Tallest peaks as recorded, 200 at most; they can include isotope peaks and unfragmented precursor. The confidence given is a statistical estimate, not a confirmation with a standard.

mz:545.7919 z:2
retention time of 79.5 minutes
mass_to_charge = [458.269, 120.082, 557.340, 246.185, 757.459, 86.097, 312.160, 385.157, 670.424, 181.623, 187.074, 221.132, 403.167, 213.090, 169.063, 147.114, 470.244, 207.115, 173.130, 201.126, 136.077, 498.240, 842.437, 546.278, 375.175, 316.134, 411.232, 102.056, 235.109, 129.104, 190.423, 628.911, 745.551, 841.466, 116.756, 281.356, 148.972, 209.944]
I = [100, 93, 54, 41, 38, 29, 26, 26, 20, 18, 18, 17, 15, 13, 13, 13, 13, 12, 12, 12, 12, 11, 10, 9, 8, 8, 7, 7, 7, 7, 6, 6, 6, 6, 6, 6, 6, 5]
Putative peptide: EGFSIVPDVK
Reliability: almost certain, 99%
Other contenders: none in contention
Modified residues: none
Formula: C50H79N11O16
Calculated mass: 1089.5706 Da
Matched intensity: 74%
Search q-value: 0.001
Order not fixed by the main ion series: E1-G2, P7-D8
Fragment annotation:
* 86.097 = Imm-L/I
* 102.056 = a1
* 120.082 = Imm-F
* 129.104 = y1-H2O
* 147.114 = y1
* 169.063 = b2-H2O
* 173.130 = int(SI-CO)
* 187.074 = b2
* 201.126 = int(SI)
* 213.090 = int(PD)
* 246.185 = y2
* 312.160 = int(VPD)
* 316.134 = b3-H2O
* 403.167 = b4-H2O
* 411.232 = int(VPDV)
* 458.269 = y4
* 557.340 = y5
* 670.424 = y6
* 757.459 = y7

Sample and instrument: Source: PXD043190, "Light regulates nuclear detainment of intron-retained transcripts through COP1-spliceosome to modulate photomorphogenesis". Sample species: Arabidopsis thaliana. Proteolytic enzyme: trypsin. The mass spectrometer used was Orbitrap Fusion, with HCD as the fragmentation method.